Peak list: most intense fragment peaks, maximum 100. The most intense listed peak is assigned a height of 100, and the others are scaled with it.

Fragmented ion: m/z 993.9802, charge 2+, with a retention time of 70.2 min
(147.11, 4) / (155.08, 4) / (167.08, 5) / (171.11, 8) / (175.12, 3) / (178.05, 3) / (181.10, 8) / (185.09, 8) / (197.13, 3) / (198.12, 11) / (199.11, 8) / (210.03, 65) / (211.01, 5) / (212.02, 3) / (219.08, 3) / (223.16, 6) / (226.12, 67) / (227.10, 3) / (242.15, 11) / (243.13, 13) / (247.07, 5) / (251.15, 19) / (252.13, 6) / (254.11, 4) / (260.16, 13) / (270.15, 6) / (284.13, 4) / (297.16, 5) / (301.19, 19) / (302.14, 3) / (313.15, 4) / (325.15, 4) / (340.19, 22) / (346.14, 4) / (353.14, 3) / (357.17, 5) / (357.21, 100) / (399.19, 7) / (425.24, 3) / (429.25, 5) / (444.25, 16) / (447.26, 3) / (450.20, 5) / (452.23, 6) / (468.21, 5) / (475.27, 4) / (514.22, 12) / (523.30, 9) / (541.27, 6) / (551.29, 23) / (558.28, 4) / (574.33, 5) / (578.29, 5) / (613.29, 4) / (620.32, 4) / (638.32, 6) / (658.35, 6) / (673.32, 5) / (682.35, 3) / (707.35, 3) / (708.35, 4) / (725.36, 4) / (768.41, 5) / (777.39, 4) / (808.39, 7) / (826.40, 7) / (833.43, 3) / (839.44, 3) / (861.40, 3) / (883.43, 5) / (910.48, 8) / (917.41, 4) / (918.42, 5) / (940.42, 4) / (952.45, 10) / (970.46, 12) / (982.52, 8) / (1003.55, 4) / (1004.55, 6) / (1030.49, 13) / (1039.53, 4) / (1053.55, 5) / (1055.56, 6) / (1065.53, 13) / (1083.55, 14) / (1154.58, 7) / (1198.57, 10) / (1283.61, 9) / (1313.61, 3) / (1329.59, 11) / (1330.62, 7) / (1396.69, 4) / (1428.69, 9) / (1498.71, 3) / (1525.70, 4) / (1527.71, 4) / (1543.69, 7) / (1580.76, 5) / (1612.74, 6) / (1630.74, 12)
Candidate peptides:
#1 HLSNVSSTGSIDMVDSPQL - 99%
Chemical formula: C82H135N23O32S; Theoretical neutral mass: 1985.9364 Da; Matched intensity: 58%; Backbone bonds with an ion: 15 of 18; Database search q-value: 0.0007; Observed mass: 1985.946 Da; Termini: one end was not made by the enzyme
Fragment annotation: SP-H2O internal 167.08, SP internal 185.09, PQ-CO internal 198.12, DM-CO internal 219.08, a2 223.16, PQ internal 226.12, y2-H2O 242.15, y2-NH3 243.13, DM internal 247.07, b2 251.15, y2 260.16, VDS-H2O internal 284.13, VDS internal 302.14, SPQ internal 313.15, y3-NH3 340.19, DMV internal 346.14, y3 357.21, VDSP internal 399.19, y4 444.25, b4 452.23, a5 523.30, y5-H2O 541.27, b5 551.29, b6-H2O 620.32, b6 638.32, y6 658.35, b7-H2O 707.35, b7 725.36, b8-H2O 808.39, b8 826.40, b9 883.43, b10-H2O 952.45, b10 970.46, a11 1055.56, b11-H2O 1065.53, b11 1083.55, b12 1198.57, b14 1428.69, b15-H2O 1525.70, b15 1543.69, b16-H2O 1612.74, b16 1630.74

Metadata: The sample derives from Homo sapiens. Recorded for this sample: material: postmortem brain; clinical group: dementia with Lewy bodies; treatment: pull-down with T18 anti-misfolded tau antibody. Enzymatic digestion was performed using trypsin. Spectra were acquired by HCD fragmentation; the instrument was Q Exactive.